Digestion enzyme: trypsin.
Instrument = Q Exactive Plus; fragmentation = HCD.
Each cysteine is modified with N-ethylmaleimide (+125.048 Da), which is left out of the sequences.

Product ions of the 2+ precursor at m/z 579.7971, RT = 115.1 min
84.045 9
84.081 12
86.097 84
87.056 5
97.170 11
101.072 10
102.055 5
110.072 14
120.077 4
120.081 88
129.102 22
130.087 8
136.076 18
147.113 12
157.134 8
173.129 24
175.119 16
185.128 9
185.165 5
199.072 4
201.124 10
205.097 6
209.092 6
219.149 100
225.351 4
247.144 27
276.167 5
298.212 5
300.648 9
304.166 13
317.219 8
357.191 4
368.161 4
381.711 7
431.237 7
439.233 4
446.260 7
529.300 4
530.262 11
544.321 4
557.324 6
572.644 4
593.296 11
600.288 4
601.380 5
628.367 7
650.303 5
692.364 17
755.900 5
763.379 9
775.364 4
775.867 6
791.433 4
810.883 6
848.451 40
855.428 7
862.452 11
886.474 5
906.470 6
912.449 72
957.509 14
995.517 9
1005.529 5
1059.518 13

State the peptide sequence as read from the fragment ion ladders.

Neutral precursor mass: 1157.580 Da, from m/z 579.7971 at charge 2+.

y series (read from the C-terminus; start 19.018, water plus a proton):
y1 147.113: +128.095 = K
y3 317.219: +170.106 = perhaps A + V, or G + L/I (order unknown)
y4 446.260: +129.041 = E
y5 593.296: +147.036 = M(+15.99)
y6 692.364: +99.068 = V
y7 855.428: +163.064 = Y
y8 912.449: +57.021 = G
y9 1059.518: +147.069 = F
Remainder from the last y ion to MH+: 99.07 = V

b series, read from the N-terminus, beginning at a proton (1.007):
b2 247.144: +246.137 = perhaps F + V (order unknown)
b3 304.166: +57.022 = G

Sequence with mass gaps: VFGYVM[Oxidation]E<gap 170.106>K.

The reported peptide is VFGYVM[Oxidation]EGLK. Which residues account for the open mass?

GL weighs 170.106, for the gap of 170.106.
Whole peptide: calculated 1157.579 Da, measured 1157.580.

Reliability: almost certain
Peak assignments: [(147.113, "y1"), (317.219, "y3"), (446.260, "y4"), (593.296, "y5"), (692.364, "y6"), (855.428, "y7"), (912.449, "y8"), (1059.518, "y9"), (530.262, "y9^2"), (247.144, "b2"), (304.166, "b3"), (129.102, "y1-H2O"), (130.087, "y1-NH3"), (529.300, "y5-CH4SO"), (628.367, "y6-CH4SO"), (791.433, "y7-CH4SO"), (848.451, "y8-CH4SO"), (995.517, "y9-CH4SO"), (219.149, "a2"), (205.097, "int FG"), (368.161, "int FGY"), (84.045, "E-H2O immonium"), (84.081, "K-NH3 immonium"), (86.097, "L/I immonium"), (102.055, "E immonium"), (120.081, "F immonium"), (136.076, "Y immonium")]
Probable co-eluting peptide: SIADNLLQQR [z=2] - y1 175.119, b2 201.124, y3 431.237, y4 544.321, y7 886.474, y8 957.509